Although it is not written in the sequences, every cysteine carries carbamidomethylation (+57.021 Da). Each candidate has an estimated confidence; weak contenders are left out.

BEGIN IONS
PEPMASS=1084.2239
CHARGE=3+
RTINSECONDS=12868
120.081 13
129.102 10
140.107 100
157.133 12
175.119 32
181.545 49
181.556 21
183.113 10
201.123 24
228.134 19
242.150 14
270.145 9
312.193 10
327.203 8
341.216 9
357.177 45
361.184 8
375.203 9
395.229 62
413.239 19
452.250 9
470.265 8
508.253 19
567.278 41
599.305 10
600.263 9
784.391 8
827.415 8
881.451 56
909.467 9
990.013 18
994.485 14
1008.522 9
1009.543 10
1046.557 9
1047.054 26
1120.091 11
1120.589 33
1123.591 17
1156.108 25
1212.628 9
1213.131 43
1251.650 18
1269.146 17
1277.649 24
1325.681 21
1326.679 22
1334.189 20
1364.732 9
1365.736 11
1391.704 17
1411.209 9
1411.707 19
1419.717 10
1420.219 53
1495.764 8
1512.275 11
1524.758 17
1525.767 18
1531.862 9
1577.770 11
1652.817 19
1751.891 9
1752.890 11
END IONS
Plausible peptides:
#1 EVK(prop)GDLENAFLNLVQCIQNKPLYFADR - good
Calculated monoisotopic mass: 3249.6492 Da
Precursor mass error: +0.2 ppm
Matched intensity: 49%
Cleavages seen: 18 of 26
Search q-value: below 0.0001
Neutral mass: 3249.650 Da
Marked peaks: b3-18 at 395.229, y7 at 881.451, K(prop)GD internal at 357.177, b5-18 at 567.278, y1 at 175.119, a2 at 201.123, y13 at 1652.817, y24-17^2 isotope at 1411.707, y4 at 508.253, b3 at 413.239, y10 at 1251.650, y16^2 at 990.013, y12 isotope at 1525.767, y9 at 1123.591, y12 at 1524.758, b9-18 at 994.485, imm F at 120.081, y14 isotope at 1752.890, y18^2 at 1120.091, y11 isotope at 1365.736, y8 at 1009.543, y24^2 at 1419.717, y24-17^2 at 1411.209, FLN internal at 375.203, y14 at 1751.891, VK(prop)G internal at 341.216, y17^2 at 1046.557, y11 at 1364.732, b4-18 at 452.250, y20^2 at 1212.628, b4 at 470.265, NLV internal at 327.203, y6 at 784.391, y3 at 361.184, b7 at 827.415

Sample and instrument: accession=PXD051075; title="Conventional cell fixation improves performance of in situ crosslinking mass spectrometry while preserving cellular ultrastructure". The study's record names Escherichia coli and Homo sapiens. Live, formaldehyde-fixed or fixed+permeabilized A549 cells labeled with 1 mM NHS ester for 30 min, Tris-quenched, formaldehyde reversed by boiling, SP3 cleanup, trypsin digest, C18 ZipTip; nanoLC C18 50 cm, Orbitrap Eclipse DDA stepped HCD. Conditions of this sample: strain: A549; material: cells; treatment: 4% formaldehyde fixation; dose: 1 mM labeling reagent; time: 30 min labeling; medium: Ham's F-12K with 10% FBS. Proteins were proteolysed with trypsin. Instrument used: Orbitrap Eclipse. Fragmentation used: HCD.